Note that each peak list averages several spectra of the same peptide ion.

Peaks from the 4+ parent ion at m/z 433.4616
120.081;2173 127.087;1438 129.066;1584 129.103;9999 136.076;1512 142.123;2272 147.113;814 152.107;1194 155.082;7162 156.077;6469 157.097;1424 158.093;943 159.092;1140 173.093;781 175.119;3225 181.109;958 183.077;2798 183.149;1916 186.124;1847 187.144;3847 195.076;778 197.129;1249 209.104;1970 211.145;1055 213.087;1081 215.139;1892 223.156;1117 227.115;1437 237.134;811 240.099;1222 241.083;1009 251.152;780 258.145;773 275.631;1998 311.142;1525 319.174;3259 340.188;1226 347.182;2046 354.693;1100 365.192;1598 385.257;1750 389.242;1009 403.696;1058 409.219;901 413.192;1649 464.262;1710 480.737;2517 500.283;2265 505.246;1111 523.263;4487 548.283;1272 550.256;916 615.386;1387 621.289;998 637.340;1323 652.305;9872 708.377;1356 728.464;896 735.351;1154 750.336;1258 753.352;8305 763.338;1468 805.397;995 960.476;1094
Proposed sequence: EAQEQGKPLEAHWAH
Confidence: secure, 99%
Modified residues: none
Chemical formula: C76H111N23O24
Explained intensity: 29%
Source protein: Endoribonuclease YbeY (ybeY, P0A898)
Residues: 96-110
Protein's organism: Escherichia coli
Annotation:
156.077: y1
159.092: immonium W
173.093: a2
183.077: b2-H2O
209.104: y2-H2O
227.115: y2
275.631: y4^2
311.142: y5^2
340.188: int(PLE)
413.192: y3
480.737: y8^2
548.283: int(PLEAH)
550.256: y4
621.289: y5
637.340: y11^2
750.336: y6
753.352: b7-H2O
960.476: y8

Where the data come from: organism=Escherichia coli. Fragmentation by HCD.